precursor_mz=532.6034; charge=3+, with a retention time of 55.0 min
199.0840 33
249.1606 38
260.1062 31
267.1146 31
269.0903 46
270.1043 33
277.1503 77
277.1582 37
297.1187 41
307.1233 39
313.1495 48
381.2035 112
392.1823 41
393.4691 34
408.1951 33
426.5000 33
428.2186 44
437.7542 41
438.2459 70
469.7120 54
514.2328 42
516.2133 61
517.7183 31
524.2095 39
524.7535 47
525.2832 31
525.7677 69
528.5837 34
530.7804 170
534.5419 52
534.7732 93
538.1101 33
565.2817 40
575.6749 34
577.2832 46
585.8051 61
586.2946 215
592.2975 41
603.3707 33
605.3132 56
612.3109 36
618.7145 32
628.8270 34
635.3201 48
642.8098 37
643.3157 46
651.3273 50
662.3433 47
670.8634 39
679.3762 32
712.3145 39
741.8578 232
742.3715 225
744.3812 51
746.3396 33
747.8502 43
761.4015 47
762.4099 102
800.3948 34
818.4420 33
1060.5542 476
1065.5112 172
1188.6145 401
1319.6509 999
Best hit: IYMQGELPADFRR
Certainty: near certain, 99%
Competing matches: nothing close
Mods: none
Chemical formula: C71H110N20O20S
Theoretical neutral mass: 1594.7926 Da
Mass error: -2.6 ppm
Explained intensity: 55%
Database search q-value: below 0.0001
From protein: Gliding motility protein GldG (gldG, Q93LN0)
Stretches of unproven order: G5-E6, P8-R13
Labelled peaks:
a2: 249.1606
internal MQ: 260.1062
b2: 277.1582
y6++: 381.2035
b3: 408.1951
y7++: 437.7542
y9++: 530.7804
y10-H2O++: 585.8051
y10-NH3++: 586.2946
y11-H2O++: 651.3273
y12++: 741.8578
y6-NH3: 744.3812
y6: 761.4015
y9: 1060.5542
y10: 1188.6145
y11: 1319.6509

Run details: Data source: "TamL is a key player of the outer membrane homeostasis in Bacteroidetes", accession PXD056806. The biological material was derived from Flavobacterium johnsoniae. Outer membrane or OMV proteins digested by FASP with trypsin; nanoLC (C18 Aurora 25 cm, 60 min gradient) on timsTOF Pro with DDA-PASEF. Conditions of this sample: medium: CYE medium. The proteins had been digested by trypsin. Data were collected on timsTOF Pro.